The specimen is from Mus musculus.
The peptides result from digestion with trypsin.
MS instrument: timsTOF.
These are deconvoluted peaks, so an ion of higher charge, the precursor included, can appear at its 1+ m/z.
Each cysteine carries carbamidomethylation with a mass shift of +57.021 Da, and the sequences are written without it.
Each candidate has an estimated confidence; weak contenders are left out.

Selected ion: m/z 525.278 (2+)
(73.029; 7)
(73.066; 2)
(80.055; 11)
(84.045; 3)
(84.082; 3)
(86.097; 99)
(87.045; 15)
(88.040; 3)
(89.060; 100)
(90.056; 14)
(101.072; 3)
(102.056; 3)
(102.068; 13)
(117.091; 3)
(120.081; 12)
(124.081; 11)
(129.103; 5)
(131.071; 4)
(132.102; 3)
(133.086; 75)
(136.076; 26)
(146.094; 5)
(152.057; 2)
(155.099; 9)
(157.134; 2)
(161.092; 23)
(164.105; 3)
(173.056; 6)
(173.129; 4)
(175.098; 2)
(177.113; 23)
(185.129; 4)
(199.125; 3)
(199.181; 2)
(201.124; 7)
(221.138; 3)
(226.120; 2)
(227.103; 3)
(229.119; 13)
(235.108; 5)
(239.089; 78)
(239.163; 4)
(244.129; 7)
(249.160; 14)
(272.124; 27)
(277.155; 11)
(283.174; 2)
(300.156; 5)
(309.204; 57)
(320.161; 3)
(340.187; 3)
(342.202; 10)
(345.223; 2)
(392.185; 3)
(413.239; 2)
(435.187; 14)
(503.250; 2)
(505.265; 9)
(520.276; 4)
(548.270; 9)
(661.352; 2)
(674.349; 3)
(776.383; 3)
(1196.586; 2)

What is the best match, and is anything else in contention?
* DGVYILDLAA	0.99

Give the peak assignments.
ion	m/z
imm. L/I	86.097
b3	272.124
imm. Y	136.076
y2	161.092
y1	90.056
b4	435.187
internal-ILD	342.202
internal-YILD	505.265
b5	548.270
a3	244.129
b2	173.056
internal-DLA	300.156
a5	520.276
a1	88.040
internal-GVY	320.161
b7	776.383
internal-LDLA	413.239
b6	661.352